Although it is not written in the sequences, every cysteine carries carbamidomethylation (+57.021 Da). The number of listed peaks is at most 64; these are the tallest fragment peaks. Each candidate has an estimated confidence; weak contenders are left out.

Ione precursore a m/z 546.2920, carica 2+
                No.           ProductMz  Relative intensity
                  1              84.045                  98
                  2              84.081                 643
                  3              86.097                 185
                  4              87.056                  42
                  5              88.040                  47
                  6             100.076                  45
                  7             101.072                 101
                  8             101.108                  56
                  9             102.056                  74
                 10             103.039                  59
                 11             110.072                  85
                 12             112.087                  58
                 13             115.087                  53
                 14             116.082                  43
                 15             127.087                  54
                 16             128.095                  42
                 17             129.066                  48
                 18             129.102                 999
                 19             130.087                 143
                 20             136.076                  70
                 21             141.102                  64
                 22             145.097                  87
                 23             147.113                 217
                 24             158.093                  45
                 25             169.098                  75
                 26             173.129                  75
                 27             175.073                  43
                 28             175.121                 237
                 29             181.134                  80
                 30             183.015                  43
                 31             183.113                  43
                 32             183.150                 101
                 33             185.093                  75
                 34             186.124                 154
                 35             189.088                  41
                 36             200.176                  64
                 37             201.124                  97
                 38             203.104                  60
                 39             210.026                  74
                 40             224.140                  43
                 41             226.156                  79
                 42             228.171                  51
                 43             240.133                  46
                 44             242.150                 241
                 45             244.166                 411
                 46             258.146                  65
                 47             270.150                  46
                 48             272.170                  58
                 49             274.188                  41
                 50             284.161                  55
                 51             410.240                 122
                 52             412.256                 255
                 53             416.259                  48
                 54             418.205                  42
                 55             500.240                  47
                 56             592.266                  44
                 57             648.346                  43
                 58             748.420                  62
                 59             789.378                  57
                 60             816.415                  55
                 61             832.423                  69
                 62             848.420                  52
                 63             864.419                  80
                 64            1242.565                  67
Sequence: no reliable match

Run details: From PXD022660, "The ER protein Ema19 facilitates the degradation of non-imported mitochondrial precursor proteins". The study's record names Chlamydomonas reinhardtii and Saccharomyces cerevisiae. Protein cleavage by trypsin. Spectrometer: Q Exactive HF. The software merged each recognised isotope cluster into one peak at charge 1.